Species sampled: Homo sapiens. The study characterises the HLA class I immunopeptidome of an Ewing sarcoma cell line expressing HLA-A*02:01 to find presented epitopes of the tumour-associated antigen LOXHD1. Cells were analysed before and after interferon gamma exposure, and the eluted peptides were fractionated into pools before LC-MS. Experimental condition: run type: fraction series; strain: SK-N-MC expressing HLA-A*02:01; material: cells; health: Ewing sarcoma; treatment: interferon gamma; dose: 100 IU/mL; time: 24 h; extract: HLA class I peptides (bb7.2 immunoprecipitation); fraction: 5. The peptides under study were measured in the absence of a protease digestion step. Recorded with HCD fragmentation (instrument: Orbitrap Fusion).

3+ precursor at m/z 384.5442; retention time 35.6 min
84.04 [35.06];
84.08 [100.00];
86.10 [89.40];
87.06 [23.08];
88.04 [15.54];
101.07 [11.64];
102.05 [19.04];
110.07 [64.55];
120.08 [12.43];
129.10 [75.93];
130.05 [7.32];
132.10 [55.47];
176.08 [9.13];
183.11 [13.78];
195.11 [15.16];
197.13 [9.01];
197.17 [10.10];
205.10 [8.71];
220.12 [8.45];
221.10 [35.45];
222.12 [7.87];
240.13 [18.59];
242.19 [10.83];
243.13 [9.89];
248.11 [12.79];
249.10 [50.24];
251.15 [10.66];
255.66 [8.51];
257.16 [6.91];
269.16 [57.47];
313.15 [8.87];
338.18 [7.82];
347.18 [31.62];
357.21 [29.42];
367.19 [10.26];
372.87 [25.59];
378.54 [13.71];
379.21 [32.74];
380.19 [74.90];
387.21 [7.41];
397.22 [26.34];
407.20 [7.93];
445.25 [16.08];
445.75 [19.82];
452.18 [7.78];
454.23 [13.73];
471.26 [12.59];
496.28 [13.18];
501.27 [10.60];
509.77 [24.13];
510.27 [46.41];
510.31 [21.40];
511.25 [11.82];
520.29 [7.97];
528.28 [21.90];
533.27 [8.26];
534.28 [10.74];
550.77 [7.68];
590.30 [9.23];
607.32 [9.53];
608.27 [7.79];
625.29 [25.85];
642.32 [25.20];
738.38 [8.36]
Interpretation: KLDNGNLQHL (prob. 0.99)
Chemical formula: C49H82N16O16 | Explained intensity: 57% | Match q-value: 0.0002 | Source protein: Vascular cell adhesion protein 1 (VCAM1, P19320) | Location: 261-270 | Organism: Homo sapiens | Order not shown by the fragments: K1-L2
Annotated peaks:
ion	m/z
y1	132.10
y2	269.16
y3	397.22
y4	510.31
y4^2+	255.66
b2	242.19
b3	357.21
b4	471.26
b5	528.28
b6	642.32
y2-18	251.15
y3-18	379.21
y3-17	380.19
y5-17	607.32
b4-17	454.23
b5-17	511.25
b6-17	625.29
b6-17^2+	313.15
b7-17	738.38
prec-18^3+	378.54
imm Q-17	84.04
imm K-17	84.08
imm L/I	86.10
imm N	87.06
imm D	88.04
imm Q	101.07
imm H	110.07